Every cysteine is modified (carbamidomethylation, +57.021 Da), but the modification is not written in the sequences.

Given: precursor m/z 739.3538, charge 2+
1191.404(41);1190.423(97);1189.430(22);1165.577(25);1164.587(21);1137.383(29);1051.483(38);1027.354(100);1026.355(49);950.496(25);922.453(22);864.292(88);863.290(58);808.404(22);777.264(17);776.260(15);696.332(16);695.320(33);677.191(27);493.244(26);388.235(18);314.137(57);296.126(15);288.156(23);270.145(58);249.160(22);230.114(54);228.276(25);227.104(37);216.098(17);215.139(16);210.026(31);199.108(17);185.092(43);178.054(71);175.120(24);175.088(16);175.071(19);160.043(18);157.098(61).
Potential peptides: {"SPELENLWTNM(ox)K": "70%", "SPELENLW(ox)TNMK": "30%"}
Precursor neutral mass: 1476.693 Da
Peak labels, assuming the first: a2+ at 157.098; b3+ at 314.137; b2+ at 185.092; y8+ at 1051.483; y5+ at 695.320; y7+ at 922.453; y6+ at 808.404; y9+ at 1164.587; b3-H2O+ at 296.126

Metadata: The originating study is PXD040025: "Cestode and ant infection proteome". Source species: Temnothorax nylanderi. Proteolytic enzyme: trypsin. Instrument = Q Exactive HF; fragmentation = HCD.